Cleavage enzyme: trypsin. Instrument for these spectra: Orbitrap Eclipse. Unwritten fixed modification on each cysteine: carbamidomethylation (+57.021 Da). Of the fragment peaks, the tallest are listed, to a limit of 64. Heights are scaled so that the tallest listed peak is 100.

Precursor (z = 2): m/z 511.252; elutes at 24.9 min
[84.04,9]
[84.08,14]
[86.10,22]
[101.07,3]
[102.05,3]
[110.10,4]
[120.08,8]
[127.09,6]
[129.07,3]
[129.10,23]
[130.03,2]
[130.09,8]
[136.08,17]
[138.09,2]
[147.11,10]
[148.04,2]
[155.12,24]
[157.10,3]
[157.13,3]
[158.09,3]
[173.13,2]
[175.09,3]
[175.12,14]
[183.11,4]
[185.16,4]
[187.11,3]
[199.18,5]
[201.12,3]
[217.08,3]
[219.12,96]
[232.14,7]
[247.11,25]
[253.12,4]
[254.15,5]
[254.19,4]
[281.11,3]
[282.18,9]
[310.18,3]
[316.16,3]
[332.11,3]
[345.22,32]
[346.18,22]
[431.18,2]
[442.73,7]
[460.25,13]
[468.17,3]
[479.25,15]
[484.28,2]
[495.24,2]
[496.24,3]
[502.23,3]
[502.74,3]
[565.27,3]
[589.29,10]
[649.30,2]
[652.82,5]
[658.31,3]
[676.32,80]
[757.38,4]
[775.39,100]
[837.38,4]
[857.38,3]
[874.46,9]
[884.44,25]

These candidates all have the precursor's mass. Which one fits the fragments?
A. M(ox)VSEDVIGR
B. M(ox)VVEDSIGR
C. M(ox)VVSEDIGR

Candidate C. Matched b and y ion counts: 6 for A, 8 for B and 10 for C.

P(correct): 0.99
Peak labels: immonium E-H2O = 84.04, immonium L/I = 86.10, immonium E = 102.05, y1-NH3 = 158.09, y1 = 175.12, b2-CH4SO = 183.11, int(VS) = 187.11, int(SE) = 217.08, a2 = 219.12, y2 = 232.14, b2 = 247.11, b3-CH4SO = 282.18, int(SED) = 332.11, y3 = 345.22, b3 = 346.18, int(VSED) = 431.18, y4 = 460.25, parent-CH4SO++ = 479.25, parent-NH3++ = 502.74, y5 = 589.29, y6-H2O = 658.31, y6 = 676.32, y7-H2O = 757.38, y7 = 775.39, y8 = 874.46